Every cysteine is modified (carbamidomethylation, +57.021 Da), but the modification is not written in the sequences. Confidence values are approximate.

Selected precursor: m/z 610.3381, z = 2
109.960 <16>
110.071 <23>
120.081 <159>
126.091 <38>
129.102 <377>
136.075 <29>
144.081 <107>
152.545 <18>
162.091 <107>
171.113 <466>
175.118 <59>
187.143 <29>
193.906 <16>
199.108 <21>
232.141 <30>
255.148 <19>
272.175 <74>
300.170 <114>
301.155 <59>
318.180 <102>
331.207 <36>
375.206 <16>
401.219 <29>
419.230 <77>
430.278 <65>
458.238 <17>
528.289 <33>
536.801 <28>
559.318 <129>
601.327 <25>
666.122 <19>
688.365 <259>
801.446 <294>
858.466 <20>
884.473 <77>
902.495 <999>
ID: FK(+42.01)TIEEVVGR
Est. probability: 50%
Runners-up: (+42.01)-FKTIEEVVGR, probability 35%
Same sequence; the site is what is uncertain.
Source protein: Aldehyde dehydrogenase, mitochondrial (ALDH2, P05091)
Location: 427-436
Organism: Homo sapiens
Ion assignments, taking the likeliest candidate: 175.118 = y1 | 232.141 = y2 | 331.207 = y3 | 430.278 = y4 | 559.318 = y5 | 688.365 = y6 | 801.446 = y7 | 401.219 = y7²⁺ | 902.495 = y8 | 536.801 = y9²⁺ | 318.180 = b2 | 419.230 = b3 | 884.473 = y8-H2O | 528.289 = y9-NH3²⁺ | 300.170 = b2-H2O | 301.155 = b2-NH3 | 601.327 = p-H2O²⁺ | 120.081 = immonium F | 126.091 = immonium K(ac)-NH3

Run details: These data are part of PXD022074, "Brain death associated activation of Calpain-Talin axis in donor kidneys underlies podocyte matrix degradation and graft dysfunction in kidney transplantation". Sample species: Homo sapiens. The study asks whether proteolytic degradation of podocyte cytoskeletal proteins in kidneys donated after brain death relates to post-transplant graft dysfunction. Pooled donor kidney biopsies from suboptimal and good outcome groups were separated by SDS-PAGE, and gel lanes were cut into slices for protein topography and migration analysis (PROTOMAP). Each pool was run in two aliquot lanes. The sample: run type: fraction series; material: kidney cortex biopsy, pooled; fraction: gel slice 13. The proteins were cleaved with trypsin. Instrument for these spectra: Q Exactive HF.